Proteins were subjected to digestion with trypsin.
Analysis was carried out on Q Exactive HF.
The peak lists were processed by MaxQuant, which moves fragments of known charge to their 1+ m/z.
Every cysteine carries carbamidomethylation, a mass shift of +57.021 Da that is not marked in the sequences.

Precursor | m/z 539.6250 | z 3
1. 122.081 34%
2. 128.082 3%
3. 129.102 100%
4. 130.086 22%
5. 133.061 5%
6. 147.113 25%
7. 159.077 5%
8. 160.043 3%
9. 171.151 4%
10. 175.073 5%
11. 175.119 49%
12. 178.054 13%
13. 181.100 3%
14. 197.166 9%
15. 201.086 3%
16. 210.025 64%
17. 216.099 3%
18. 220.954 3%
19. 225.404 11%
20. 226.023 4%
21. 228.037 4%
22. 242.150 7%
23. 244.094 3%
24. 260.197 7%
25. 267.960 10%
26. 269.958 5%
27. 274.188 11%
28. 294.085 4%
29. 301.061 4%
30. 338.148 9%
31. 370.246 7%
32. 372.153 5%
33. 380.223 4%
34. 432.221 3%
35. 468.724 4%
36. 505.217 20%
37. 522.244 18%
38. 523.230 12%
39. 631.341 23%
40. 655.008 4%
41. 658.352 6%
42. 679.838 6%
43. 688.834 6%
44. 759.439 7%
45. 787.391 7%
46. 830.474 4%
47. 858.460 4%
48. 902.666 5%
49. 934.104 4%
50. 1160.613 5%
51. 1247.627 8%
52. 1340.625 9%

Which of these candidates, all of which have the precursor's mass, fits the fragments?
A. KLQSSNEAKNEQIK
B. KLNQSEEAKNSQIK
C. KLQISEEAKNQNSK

A; KLQSSNEAKNEQIK.

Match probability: 0.99
Matched peaks:
147.113,y1 +K
260.197,y2 +I
631.341,y5 +NEQ
759.439,y6 +K
380.223,y6^2
830.474,y7 +A
1247.627,y11
370.246,b3 +KLQ
658.352,b6 +SSN
787.391,b7 +E
129.102,y1-18
130.086,y1-17
679.838,y12-17^2
372.153,internal NEQ